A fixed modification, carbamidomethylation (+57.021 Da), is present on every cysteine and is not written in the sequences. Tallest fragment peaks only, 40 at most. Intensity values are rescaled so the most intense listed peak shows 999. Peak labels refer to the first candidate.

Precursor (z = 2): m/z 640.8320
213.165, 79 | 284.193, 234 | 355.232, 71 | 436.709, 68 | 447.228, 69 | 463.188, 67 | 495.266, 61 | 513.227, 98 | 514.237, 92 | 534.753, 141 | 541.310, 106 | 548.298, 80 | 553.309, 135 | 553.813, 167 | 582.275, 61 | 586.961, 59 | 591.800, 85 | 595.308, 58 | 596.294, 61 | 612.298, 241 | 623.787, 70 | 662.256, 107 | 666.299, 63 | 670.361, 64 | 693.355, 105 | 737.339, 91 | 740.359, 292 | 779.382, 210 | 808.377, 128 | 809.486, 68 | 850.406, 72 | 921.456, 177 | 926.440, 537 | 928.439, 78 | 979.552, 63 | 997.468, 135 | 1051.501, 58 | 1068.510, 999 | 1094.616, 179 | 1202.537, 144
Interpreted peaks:
m/z 513.227: y4
m/z 612.298: y5
m/z 740.359: y6
m/z 926.440: y7
m/z 997.468: y8
m/z 1068.510: y9
m/z 534.753: y9(2+)
m/z 284.193: b3
m/z 355.232: b4
m/z 541.310: b5
m/z 1051.501: y9-NH3
Call: VIAAWQVHDIE
Chance of being right: 99%
Formula: C59H89N15O17
Backbone bonds with an ion: 6 of 10
From protein: NTF2 superfamily protein (CCNA_03898, A0A0H3ICS7)
Protein positions: 11-21
Neutral mass: 1279.649 Da
Peptide ends: one end was not made by the enzyme

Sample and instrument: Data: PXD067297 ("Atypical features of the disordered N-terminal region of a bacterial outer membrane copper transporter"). Material from Caulobacter vibrioides NA1000 was analysed. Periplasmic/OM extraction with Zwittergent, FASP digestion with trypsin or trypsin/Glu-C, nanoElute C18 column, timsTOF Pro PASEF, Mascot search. Sample details: strain: NA1000; medium: PYE. Digest: trypsin. Spectra were acquired on timsTOF Pro.